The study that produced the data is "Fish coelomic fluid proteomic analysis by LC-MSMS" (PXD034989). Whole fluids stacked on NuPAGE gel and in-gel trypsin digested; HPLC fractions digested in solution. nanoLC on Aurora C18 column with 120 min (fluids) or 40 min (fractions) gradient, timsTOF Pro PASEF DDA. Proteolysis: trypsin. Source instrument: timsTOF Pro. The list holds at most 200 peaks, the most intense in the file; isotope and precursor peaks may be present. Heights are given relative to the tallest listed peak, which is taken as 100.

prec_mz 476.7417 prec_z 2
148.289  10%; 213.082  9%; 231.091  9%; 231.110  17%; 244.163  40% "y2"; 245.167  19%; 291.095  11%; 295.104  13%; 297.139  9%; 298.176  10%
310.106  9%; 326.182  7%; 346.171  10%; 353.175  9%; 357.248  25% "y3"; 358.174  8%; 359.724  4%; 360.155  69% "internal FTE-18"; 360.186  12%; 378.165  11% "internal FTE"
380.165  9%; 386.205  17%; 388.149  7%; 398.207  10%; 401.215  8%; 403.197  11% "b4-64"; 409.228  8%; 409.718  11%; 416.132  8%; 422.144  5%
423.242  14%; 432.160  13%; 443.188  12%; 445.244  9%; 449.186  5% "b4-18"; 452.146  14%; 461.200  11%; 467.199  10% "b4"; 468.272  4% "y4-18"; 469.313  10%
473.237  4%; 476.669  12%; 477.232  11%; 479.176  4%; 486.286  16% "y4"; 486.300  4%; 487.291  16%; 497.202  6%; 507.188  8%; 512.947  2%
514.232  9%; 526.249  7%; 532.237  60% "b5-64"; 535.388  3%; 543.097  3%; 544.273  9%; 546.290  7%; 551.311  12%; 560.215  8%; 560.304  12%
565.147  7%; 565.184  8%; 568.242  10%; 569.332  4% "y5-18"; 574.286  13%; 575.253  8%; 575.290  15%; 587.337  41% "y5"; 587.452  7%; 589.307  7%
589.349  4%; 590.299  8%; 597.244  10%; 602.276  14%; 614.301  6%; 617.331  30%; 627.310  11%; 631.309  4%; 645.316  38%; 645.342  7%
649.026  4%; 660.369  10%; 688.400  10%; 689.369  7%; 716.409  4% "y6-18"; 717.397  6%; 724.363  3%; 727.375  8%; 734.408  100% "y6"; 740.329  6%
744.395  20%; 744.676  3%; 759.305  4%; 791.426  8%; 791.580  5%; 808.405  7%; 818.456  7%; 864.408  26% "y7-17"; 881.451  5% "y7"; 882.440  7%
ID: AM[+15.9949]FTELPK (confident, 99%)
Mass error: -4.9 ppm | Cleavages seen: 6 of 7 | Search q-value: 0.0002 | Observed mass: 951.469 Da | Stretches of unproven order: P7-K8